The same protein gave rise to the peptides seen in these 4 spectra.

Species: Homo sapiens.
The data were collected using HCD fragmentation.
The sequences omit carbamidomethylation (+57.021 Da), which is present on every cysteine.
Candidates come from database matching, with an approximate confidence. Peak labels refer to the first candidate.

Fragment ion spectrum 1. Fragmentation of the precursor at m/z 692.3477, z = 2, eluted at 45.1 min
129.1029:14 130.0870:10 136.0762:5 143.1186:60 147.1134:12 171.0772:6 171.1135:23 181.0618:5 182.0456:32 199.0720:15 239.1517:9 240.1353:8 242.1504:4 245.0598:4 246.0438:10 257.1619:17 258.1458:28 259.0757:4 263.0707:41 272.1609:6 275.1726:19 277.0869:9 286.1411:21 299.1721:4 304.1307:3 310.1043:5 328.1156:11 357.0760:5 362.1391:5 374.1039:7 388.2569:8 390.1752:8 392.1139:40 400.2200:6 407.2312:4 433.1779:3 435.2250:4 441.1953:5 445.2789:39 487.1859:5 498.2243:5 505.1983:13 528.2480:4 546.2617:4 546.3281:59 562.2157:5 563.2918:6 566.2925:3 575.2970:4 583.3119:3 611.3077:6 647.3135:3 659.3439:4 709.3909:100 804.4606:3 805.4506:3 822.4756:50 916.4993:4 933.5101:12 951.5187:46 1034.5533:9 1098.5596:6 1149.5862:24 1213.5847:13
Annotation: 709.39 is y6, 143.12 is a2, 546.33 is y5, 822.48 is y7, 951.52 is y8, 263.07 is internal DM[Oxidation], 392.11 is internal DM[Oxidation]E, 445.28 is y4, 258.15 is a3, 1149.59 is y10-CH4SO, 171.11 is b2, 286.14 is b3, 275.17 is y2, 257.16 is y2-H2O, 129.10 is y1-H2O, 505.20 is internal DM[Oxidation]EL, 1213.58 is y10, 933.51 is y8-H2O, 147.11 is y1, 130.09 is y1-NH3, 277.09 is internal M[Oxidation]E, 1034.55 is y9-CH4SO, 388.26 is y3, 374.10 is internal DM[Oxidation]E-H2O, 1098.56 is y9, 400.22 is internal TGLQ, 611.31 is b6-CH4SO, 272.16 is internal TGL, 498.22 is b5-CH4SO, 562.22 is b5, 136.08 is imm. Y, 362.14 is internal VDM[Oxidation], 259.08 is internal M[Oxidation]E-H2O, 242.15 is internal LQ, 435.23 is internal LYTG, 299.17 is internal GLQ, 433.18 is b4, 805.45 is y7-NH3, 804.46 is y7-H2O
Possible sequences:
1) AVDM[Oxidation]ELYTGLQK - firm

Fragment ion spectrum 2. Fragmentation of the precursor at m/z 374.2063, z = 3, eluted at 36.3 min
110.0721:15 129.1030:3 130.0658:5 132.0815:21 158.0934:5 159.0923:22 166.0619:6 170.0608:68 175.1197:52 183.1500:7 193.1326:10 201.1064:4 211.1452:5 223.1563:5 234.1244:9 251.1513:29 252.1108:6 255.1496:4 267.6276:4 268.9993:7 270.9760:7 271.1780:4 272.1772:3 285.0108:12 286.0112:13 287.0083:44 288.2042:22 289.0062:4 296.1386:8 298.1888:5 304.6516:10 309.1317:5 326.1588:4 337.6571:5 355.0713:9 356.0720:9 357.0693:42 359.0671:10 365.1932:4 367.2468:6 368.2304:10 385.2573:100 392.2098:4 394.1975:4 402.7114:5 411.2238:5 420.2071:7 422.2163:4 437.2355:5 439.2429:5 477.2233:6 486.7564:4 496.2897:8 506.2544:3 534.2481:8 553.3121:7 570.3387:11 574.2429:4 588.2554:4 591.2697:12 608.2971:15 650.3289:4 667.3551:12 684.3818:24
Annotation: 385.26 is y3, 175.12 is y1, 251.15 is internal LH, 684.38 is y6, 159.09 is imm. W, 288.20 is y2, 110.07 is imm. H, 608.30 is b5, 667.36 is y6-NH3, 591.27 is b5-NH3, 570.34 is y5, 193.13 is y3(2+), 304.65 is b5(2+), 368.23 is y3-NH3, 496.29 is y4-NH3, 534.25 is b4-NH3, 296.14 is b5-NH3(2+), 183.15 is internal PL-CO, 553.31 is y5-NH3, 252.11 is internal HN, 367.25 is y3-H2O, 437.24 is b3, 223.16 is internal LH-CO, 211.15 is internal PL, 411.22 is y7(2+), 309.13 is internal HNG, 402.71 is y7-NH3(2+), 158.09 is y1-NH3, 365.19 is internal LHN, 422.22 is internal LHNG, 267.63 is b4-NH3(2+), 271.18 is y2-NH3, 272.18 is a2
Possible sequences:
1) WLHNGQPLR - firm

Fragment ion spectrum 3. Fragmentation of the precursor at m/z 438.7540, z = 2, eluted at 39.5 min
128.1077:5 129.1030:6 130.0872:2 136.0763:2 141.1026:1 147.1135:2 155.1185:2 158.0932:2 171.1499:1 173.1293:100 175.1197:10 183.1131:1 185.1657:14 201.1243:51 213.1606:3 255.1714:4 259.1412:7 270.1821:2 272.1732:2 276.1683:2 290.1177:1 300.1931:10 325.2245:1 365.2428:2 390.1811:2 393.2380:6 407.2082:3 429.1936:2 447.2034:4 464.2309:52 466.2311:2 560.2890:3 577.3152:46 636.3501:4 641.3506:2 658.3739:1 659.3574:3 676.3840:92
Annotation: 173.13 is a2, 676.38 is y6, 464.23 is y4, 201.12 is b2, 577.32 is y5, 185.17 is internal VI-CO, 300.19 is b3, 175.12 is y1, 259.14 is y2-NH3, 447.20 is y4-NH3, 213.16 is internal VI, 407.21 is y3, 659.36 is y6-NH3, 560.29 is y5-NH3, 270.18 is internal VIG, 158.09 is y1-NH3, 276.17 is y2, 390.18 is y3-NH3, 290.12 is internal GMT, 183.11 is b2-H2O, 658.37 is y6-H2O
Possible sequences:
1) TVVIGMTR - firm

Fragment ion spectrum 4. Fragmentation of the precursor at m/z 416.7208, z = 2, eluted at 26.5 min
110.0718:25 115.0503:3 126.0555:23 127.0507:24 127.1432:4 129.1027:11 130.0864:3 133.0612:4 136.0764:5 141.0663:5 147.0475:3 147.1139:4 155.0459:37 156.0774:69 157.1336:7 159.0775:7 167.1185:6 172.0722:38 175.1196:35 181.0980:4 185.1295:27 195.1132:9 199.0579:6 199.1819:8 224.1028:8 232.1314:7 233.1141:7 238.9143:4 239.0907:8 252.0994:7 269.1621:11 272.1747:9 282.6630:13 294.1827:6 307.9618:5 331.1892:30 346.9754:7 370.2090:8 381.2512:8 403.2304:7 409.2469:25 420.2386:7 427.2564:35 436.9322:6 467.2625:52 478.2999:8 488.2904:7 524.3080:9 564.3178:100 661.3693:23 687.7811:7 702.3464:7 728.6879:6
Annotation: 564.32 is y5, 156.08 is y1, 467.26 is y4, 172.07 is b2, 155.05 is b2-NH3, 331.19 is y6(2+), 409.25 is internal PPTL, 110.07 is imm. H, 661.37 is y6, 282.66 is y5(2+), 269.16 is y2, 195.11 is internal PP, 370.21 is y3, 252.10 is b3-NH3, 167.12 is internal PP-CO
Possible sequences:
1) GNPPPTLH - firm

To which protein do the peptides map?
NT-3 growth factor receptor (NTRK3, Q16288).

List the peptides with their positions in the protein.
AVDMELYTGLQK (96-107), GNPPPTLH (327-334), WLHNGQPLR (335-343), TVVIGMTR (500-507).

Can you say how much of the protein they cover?
They account for 37 of the protein's 839 residues (4%).